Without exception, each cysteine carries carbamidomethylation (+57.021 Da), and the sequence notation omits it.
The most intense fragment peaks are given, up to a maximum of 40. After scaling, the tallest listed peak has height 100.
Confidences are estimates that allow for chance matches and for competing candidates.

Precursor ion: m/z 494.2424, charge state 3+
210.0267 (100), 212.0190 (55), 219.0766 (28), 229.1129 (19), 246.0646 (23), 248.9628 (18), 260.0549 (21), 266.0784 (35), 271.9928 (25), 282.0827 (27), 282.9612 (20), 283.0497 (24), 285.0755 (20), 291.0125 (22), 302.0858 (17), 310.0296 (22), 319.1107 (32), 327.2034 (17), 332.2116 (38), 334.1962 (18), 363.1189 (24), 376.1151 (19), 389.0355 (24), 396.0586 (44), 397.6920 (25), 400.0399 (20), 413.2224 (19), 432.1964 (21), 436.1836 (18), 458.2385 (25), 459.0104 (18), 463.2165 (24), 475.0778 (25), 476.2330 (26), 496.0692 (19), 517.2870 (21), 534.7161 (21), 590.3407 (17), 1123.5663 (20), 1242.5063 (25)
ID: DIEVVMDDFGKGR
Confidence: strong, 90%
Other contenders: nothing close
Modifications: none
Formula: C63H101N17O22S
Theoretical neutral mass: 1479.7028 Da
Intensity explained: 7%
Bond coverage: 3 of 12
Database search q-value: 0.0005
From protein: Small ribosomal subunit protein uS11m (MRPS18, P42847)
Taxon: Saccharomyces cerevisiae
Neutral mass: 1479.705 Da
Residues whose order the peaks leave open: D1-E3, D7-R13
Ion assignments:
210.0267 100 ?
212.0190 55 ?
219.0766 28 ?
229.1129 19 ?
246.0646 23 ?
248.9628 18 ?
260.0549 21 ?
266.0784 35 ?
271.9928 25 ?
282.0827 27 ?
282.9612 20 ?
283.0497 24 ?
285.0755 20 ?
291.0125 22 ?
302.0858 17 ?
310.0296 22 ?
319.1107 32 ?
327.2034 17 ?
332.2116 38 ?
334.1962 18 ?
363.1189 24 ?
376.1151 19 ?
389.0355 24 ?
396.0586 44 ?
397.6920 25 y7(2+)
400.0399 20 ?
413.2224 19 ?
432.1964 21 ?
436.1836 18 ?
458.2385 25 ?
459.0104 18 ?
463.2165 24 y8(2+)
475.0778 25 ?
476.2330 26 ?
496.0692 19 ?
517.2870 21 ?
534.7161 21 ?
590.3407 17 ?
1123.5663 20 y10
1242.5063 25 ?

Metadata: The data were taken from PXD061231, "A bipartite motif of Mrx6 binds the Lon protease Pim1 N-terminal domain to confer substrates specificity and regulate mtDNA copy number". Biological source: Saccharomyces cerevisiae. The sample: material: mitochondria. Proteins were digested with trypsin. The instrument used was impact II. Multiply charged fragments may be listed at their singly charged m/z, since the data were charge-deconvoluted.